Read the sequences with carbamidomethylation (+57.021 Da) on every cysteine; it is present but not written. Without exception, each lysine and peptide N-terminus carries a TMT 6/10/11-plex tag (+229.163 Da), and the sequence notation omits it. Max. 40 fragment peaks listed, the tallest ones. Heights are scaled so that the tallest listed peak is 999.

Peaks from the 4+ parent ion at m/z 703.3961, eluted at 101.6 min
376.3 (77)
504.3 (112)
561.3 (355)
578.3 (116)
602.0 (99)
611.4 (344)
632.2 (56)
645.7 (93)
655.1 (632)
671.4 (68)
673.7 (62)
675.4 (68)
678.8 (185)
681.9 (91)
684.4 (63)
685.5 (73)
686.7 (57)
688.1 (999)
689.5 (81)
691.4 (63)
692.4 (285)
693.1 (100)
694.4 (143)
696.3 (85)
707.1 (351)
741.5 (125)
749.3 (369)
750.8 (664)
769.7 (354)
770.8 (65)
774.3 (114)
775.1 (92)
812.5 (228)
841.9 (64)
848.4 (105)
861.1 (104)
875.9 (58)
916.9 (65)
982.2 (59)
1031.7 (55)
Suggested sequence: AVFPSIVGRPRHQ(deam)GVMVGMGQK (60%) or AVFPSIVGRPRHQGVMVGMGQK via the M+1 peak (5%)
The extra dalton could be deamidation or an isotope peak.
Precursor neutral mass: 2809.555 Da
Fragment ions (top candidate): 688.1: b(17)+++, 750.8: b(19)+++, 655.1: b(16)+++, 749.3: y(5), 561.3: y(3), 769.7: b(20)+++, 707.1: b(18)+++, 611.4: b(15)+++, 692.4: y(4), 812.5: b(21)+++, 694.4: y(17)+++, 774.3: b(12)++, 504.3: y(2), 848.4: y(6), 376.3: y(1), 675.4: y(4)-NH3, 982.2: b(16)++

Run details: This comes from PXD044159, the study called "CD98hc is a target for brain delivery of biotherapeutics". Sample source (organism): Homo sapiens. Proteolysis: trypsin. These are CID spectra acquired on Orbitrap Fusion. MS2 resolution: low (0.5 m/z tolerance).